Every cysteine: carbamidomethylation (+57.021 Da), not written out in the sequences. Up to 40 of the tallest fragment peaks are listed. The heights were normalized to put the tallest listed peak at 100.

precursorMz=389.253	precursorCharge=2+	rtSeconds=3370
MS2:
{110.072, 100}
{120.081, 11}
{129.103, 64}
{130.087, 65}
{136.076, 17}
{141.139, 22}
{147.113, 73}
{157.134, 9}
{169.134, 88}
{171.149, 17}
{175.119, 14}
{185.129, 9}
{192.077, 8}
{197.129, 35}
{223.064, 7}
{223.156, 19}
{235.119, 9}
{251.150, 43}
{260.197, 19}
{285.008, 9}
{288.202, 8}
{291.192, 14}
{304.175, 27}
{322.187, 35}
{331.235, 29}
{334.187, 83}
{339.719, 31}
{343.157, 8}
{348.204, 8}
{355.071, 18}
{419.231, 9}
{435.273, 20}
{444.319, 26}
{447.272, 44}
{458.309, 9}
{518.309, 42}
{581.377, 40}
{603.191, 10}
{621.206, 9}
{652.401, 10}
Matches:
1. [Delta:H(2)C(2)]-VAHLALK (prob. 80%)
Labelled peaks: 147.11 y_1 +K, 260.20 y_2 +L, 331.24 y_3 +A, 444.32 y_4 +L, 581.38 y_5 +H, 291.19 y_5²⁺, 197.13 b_2 +[Delta:H(2)C(2)]-VA, 334.19 b_3 +H, 447.27 b_4 +L, 518.31 b_5 +A, 129.10 y_1-H2O, 130.09 y_1-NH3, 169.13 a_2, 157.13 LA-CO internal, 185.13 LA internal, 223.16 HL-CO internal, 251.15 HL internal, 322.19 AHL internal, 435.27 HLAL internal, 110.07 H immonium

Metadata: This sample is of Homo sapiens origin. Recorded for this sample: strain: HCT116; material: cells; genotype: PSMD6-EGFP-3xFLAG knock-in (homozygous); treatment: formaldehyde cross-linking 0.2%; extract: anti-FLAG pull-down, FLAG peptide elution. The proteins were cleaved with trypsin. Instrument used: Q Exactive. Fragmentation used: HCD.